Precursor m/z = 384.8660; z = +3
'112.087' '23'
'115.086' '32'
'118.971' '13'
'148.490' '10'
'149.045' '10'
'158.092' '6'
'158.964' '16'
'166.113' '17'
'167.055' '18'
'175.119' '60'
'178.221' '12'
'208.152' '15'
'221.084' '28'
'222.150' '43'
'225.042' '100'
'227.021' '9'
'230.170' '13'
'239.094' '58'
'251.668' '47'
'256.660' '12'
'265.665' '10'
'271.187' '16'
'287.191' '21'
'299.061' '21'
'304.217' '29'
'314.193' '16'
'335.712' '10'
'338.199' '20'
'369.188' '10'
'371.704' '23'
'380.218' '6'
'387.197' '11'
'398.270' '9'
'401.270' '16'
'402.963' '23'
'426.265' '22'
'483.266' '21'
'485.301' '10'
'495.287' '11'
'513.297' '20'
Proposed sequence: [TMT6plex]-GRS[Phospho]PDRR
Estimated confidence: high, 98%
Molecular formula: C40[13C]4H79N17[15N]O16P
Monoisotopic mass: 1151.5764 Da
Error: -0.2 ppm
Explained intensity: 28%
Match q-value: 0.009
From protein: Ribonuclease 3 (DROSHA, Q9NRR4)
Position in protein: 253-259
Taxon: Homo sapiens
Peak identities: 175.12 -> y1, 166.11 -> y2^2, 287.19 -> b1, 222.15 -> b2^2, 158.09 -> y1-NH3, 314.19 -> y2-NH3, 426.27 -> b2-NH3, 256.66 -> b3-H3PO4^2, 369.19 -> internal-PDR, 112.09 -> imm(R-NH3), 230.17 -> whole tag

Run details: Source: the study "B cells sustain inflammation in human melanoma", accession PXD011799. The sample was sourced from Homo sapiens. SDS lysis, FASP tryptic digestion, C18 desalting, TMT 10plex labelling, pooling, off-line high-pH reversed-phase fractionation (12 fractions), TiO2 phosphopeptide enrichment; nanoLC-MS/MS on Orbitrap Fusion Lumos. Sample conditions: material: EBV-immortalized B cells (peripheral blood and tumor-associated); extract: TiO2 phosphopeptide enrichment; fraction: 9. Protein cleavage by trypsin. Recorded with HCD fragmentation (instrument: Orbitrap Fusion Lumos).